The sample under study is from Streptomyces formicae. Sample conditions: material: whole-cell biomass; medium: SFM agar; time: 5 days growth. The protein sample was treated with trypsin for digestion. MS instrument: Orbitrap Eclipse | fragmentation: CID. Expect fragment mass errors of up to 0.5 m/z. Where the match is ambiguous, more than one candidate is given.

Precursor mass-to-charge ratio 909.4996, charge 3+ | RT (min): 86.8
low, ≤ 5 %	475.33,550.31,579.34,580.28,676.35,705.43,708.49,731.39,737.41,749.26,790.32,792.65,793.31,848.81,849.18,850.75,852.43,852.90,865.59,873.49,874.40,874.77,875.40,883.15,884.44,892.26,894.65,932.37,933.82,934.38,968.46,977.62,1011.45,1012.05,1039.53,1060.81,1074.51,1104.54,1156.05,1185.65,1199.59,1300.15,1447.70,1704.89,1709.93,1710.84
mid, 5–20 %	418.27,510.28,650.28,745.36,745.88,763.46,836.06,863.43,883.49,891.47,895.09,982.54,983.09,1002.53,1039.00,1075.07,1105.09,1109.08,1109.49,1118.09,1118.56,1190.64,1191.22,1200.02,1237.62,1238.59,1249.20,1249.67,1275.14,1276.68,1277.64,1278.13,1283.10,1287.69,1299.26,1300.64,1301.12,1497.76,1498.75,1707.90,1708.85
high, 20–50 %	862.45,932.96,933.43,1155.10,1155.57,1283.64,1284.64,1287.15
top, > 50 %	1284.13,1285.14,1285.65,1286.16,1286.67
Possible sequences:
1. (+304.21)-LTSVSARPLPYPYDVLASYPGR (99%)
Modified residues: a TMTpro tag on the N-terminus
Chemical formula: C120[13C]7H197N29[15N]2O35
Matched intensity: 23%
Bond coverage: 13 of 21
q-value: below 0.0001
Species: Streptomyces formicae
Observed mass: 2725.477 Da
Peak labels:
y5 579.34
y6 +A 650.28
y7 +L 763.46
y8 +V 862.45
y9 +D 977.62
y11 +PY 1237.62
y13 +PY 1497.76
y15 +PL 1707.90
y20(2+) 1104.54
y21(2+) +T 1155.57
b1 +(+304.21)-L 418.27
b4 +TSV 705.43
b7(2+) +SAR 510.28
b14(2+) 933.43
b15(2+) +V 982.54
b18(2+) +LAS 1118.09
b21(2+) +YPG 1276.68
b18-H2O(2+) 1109.08
b19-H2O(2+) 1190.64
y7-H2O or b11(2+) 745.36
y11+i 1238.59
y13+i 1498.75
y15+i 1708.85